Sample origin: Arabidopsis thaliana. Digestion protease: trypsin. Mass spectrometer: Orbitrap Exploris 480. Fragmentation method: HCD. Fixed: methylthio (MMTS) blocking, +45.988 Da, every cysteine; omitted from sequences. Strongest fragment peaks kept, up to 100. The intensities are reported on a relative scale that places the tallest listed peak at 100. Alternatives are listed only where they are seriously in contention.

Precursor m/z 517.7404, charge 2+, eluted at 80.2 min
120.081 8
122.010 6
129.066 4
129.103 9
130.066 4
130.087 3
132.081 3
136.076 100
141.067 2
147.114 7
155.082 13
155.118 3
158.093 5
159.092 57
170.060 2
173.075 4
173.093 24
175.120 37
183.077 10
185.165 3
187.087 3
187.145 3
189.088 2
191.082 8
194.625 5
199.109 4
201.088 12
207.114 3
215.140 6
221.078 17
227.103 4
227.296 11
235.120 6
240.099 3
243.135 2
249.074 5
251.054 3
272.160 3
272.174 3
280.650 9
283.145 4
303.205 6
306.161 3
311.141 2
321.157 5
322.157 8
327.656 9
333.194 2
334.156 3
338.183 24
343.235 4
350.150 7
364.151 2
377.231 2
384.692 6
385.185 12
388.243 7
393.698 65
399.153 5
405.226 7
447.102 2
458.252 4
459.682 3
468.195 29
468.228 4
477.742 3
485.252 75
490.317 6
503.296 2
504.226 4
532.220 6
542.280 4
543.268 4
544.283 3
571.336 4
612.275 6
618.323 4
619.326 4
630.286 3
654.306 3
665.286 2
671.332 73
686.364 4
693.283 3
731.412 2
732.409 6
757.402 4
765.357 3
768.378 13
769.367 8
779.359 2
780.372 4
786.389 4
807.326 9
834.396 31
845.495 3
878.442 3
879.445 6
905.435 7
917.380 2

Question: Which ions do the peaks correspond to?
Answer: 175.12 = y1 +R | 338.18 = y2 +Y | 485.25 = y3 +F | 671.33 = y4 +W | 834.40 = y5 +Y | 905.44 = y6 +A | 201.09 = b2 +EA | 364.15 = b3 +Y | 158.09 = y1-17 | 321.16 = y2-17 | 468.23 = y3-17 | 654.31 = y4-17 | 327.66 = y4-17^2 | 183.08 = b2-18 | 532.22 = b4-18 | 173.09 = a2 | 283.15 = int. FY-28 | 306.16 = int. WF-28 | 311.14 = int. FY | 322.16 = int. YW-28 | 334.16 = int. WF | 350.15 = int. YW | 120.08 = imm(F) | 136.08 = imm(Y) | 159.09 = imm(W)

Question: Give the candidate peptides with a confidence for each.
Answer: EAYWFYR
Confidence in the match: 0.99

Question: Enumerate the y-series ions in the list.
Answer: y1, y2, y3, y4, y5 and y6.

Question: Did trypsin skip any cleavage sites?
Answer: None were missed.